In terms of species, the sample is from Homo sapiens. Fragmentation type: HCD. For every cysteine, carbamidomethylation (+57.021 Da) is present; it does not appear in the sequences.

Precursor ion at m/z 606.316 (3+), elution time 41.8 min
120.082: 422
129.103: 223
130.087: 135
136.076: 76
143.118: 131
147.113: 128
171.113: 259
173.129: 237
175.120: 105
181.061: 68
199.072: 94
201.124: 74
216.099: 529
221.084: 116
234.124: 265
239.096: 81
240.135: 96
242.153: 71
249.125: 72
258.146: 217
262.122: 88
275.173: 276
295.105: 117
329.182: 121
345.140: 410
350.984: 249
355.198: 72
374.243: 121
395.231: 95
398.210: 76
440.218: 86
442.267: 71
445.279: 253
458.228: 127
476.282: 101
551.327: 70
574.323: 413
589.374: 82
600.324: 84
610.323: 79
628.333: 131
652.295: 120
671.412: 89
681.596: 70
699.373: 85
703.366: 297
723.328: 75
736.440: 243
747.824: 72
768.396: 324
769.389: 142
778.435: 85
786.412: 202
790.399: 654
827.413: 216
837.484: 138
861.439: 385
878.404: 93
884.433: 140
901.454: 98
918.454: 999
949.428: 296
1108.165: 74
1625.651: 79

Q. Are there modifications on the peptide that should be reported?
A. No, there is none to report.

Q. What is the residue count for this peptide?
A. 18 residues.

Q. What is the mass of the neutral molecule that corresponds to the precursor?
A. Take the m/z, subtract 1.00728, multiply what remains by 3, and you get 1815.926 Da.

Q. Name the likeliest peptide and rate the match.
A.
- SQEIGLASLGASEEAVQK (99%)

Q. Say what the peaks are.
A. 147.113: y1, 275.173: y2, 374.243: y3, 445.279: y4, 574.323: y5, 703.366: y6, 790.399: y7, 861.439: y8, 918.454: y9, 216.099: b2, 345.140: b3, 458.228: b4, 628.333: b6, 699.373: b7, 786.412: b8, 129.103: y1-H2O, 130.087: y1-NH3, 258.146: y2-NH3, 199.072: b2-NH3, 440.218: b4-H2O, 610.323: b6-H2O, 768.396: b8-H2O, 143.118: internal IG-CO, 171.113: internal IG, 173.129: internal SL-CO, 201.124: internal SL, 242.153: internal GLA, 329.182: internal GLAS

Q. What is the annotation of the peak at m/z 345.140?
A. The signal at m/z 345.140 corresponds to b3, namely the first 3 residues (SQE), charge 1+.

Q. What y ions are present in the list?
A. y1, y2, y3, y4, y5, y6, y7, y8 and y9.

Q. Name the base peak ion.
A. The ion y9 gives the peak at m/z 918.454; it corresponds to the last 9 residues (GASEEAVQK), charge 1+.